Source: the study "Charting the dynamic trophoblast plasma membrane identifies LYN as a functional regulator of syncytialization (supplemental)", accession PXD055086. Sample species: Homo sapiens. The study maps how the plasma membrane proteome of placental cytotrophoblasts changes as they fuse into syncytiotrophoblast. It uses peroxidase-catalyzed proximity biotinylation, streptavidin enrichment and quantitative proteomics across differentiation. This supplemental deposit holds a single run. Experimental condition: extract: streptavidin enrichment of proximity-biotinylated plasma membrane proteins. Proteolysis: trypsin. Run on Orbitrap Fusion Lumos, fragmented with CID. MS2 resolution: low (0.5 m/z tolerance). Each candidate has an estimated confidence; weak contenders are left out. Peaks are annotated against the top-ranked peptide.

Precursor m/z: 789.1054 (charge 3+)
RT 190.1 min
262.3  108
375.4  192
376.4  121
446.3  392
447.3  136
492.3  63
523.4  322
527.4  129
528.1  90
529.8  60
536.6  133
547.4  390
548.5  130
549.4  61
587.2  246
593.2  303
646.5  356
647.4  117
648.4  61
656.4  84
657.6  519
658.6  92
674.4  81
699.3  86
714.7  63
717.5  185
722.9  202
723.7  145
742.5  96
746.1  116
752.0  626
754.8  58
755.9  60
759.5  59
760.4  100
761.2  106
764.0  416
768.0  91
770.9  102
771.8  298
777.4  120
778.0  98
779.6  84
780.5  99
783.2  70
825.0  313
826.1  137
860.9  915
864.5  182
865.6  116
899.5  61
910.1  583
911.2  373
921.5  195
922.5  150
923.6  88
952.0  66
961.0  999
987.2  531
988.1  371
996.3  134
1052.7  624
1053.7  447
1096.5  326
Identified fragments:
| m/z | ion |
|---|---|
| 262.3 | y_2 |
| 375.4 | y_3 |
| 446.3 | y_4 |
| 547.4 | y_5 |
| 646.5 | y_6 |
| 717.5 | y_7 |
| 864.5 | y_8 |
| 921.5 | y_9 |
| 899.5 | b_7 |
| 593.2 | b_10(2+) |
| 657.6 | b_11(2+) |
| 722.9 | b_12(2+) |
| 825.0 | b_14(2+) |
| 860.9 | b_15(2+) |
| 910.1 | b_16(2+) |
| 961.0 | b_17(2+) |
| 996.3 | b_18(2+) |
| 1096.5 | b_20(2+) |
| 674.4 | y_13-H2O(2+) |
| 742.5 | b_13-H2O(2+) |
| 987.2 | b_18-H2O(2+) |
| 1052.7 | y_10 or b_19(2+) |
| 783.2 | parent-H2O(3+) |
| 447.3 | y_4+i |
| 548.5 | y_5+i |
| 647.4 | y_6+i |
| 865.6 | y_8+i |
Interpretation: (+229.16)-ASTPISITALEMGFAVTAISR
Assignment confidence: 0.99
Not ruled out: none found
Modified residues: a TMT 6/10/11-plex tag on the N-terminus; Formula: C102[13C]4H178N25[15N]O32S; Calculated monoisotopic mass: 2364.2926 Da; Precursor error: +0.8 ppm; Intensity explained: 59%; Cleavages seen: 12 of 20; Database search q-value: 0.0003; Source protein: Immunoglobulin superfamily member 3 (IGSF3, O75054); Residues: 532-552; Species: Homo sapiens; Observed mass: 2364.294 Da